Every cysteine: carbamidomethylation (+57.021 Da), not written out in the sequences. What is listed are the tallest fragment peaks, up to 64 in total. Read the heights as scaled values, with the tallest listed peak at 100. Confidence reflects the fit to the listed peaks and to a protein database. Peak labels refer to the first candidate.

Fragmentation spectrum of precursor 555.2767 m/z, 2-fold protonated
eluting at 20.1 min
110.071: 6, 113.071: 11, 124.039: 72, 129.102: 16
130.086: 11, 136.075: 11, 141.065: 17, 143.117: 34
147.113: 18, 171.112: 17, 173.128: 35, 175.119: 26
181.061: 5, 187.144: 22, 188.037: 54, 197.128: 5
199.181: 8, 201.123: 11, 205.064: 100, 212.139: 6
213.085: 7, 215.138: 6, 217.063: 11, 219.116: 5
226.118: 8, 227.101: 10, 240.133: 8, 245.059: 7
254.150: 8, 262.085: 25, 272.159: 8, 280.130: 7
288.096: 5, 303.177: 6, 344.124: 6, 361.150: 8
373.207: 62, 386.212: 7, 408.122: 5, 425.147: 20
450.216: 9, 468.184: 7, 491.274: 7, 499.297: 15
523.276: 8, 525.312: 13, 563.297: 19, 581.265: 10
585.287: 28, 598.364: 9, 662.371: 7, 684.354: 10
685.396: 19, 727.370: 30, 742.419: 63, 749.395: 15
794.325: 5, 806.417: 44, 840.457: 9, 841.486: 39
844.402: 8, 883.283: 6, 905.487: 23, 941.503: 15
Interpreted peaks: 175.119 (y1), 303.177 (y2), 450.216 (y3), 563.297 (y4), 749.395 (y6), 806.417 (y7), 905.487 (y8), 205.064 (b2), 361.150 (b4), 386.212 (y3-CH4SO), 499.297 (y4-CH4SO), 598.364 (y5-CH4SO), 685.396 (y6-CH4SO), 742.419 (y7-CH4SO), 841.486 (y8-CH4SO), 141.065 (b2-CH4SO), 240.133 (b3-CH4SO), 523.276 (prec-CH4SO++)
Call: GM(ox)VGSVLM(ox)QR, firm, 99%
Chemical formula: C44H80N14O15S2 | Precursor mass error: +1.8 ppm | Bond coverage: 7 of 9 | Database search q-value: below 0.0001 | Stretches of unproven order: G1-M2, S5-V6

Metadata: Cleavage enzyme: trypsin. Recorded with HCD fragmentation (instrument: Q Exactive).